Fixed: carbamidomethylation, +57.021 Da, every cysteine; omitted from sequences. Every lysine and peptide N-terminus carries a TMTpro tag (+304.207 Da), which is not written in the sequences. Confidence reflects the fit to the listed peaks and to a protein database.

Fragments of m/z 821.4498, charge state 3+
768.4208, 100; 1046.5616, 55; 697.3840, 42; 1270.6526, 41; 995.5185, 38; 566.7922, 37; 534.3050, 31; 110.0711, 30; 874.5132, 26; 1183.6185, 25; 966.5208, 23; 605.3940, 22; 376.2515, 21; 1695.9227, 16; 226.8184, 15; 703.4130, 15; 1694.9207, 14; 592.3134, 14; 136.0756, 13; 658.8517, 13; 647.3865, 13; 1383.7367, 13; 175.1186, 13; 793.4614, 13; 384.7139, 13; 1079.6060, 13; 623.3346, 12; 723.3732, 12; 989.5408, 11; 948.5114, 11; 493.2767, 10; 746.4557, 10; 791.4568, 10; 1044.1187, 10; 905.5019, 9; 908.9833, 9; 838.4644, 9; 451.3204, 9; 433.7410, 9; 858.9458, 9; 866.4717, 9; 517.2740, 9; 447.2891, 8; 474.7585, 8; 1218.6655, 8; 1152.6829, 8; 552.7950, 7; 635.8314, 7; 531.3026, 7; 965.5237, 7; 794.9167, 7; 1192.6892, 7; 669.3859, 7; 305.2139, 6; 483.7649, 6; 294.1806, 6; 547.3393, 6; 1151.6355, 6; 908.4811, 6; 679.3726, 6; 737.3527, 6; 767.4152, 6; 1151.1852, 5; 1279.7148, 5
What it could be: {"AASYAPTLISHGDQVLPYVR": "99%"}
Chemical formula: C106[13C]7H177N27[15N]2O32 | Precursor mass error: -0.6 ppm | Explained intensity: 64% | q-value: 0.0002
Fragment ions: y1 175.1186; y4 534.3050; y5 647.3865; y6 746.4557; y7 874.5132; y8 989.5408; y9 1046.5616; y10 1183.6185; y10(2+) 592.3134; y11 1270.6526; y11(2+) 635.8314; y12 1383.7367; y15 1694.9207; b1 376.2515; b2 447.2891; b4 697.3840; b5 768.4208; b7 966.5208; b8 1079.6060; b9 1192.6892; b10 1279.7148; b13(2+) 794.9167; b14(2+) 858.9458; b15(2+) 908.4811; y4-NH3 517.2740; b4-H2O 679.3726; b7-H2O 948.5114; a4 669.3859; immonium H 110.0711; immonium Y 136.0756; cleaved tag 305.2139; b15(2+) iso1 908.9833; y15 iso1 1695.9227

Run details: The peptides come from proteins digested with trypsin. The instrument used was Orbitrap Fusion Lumos.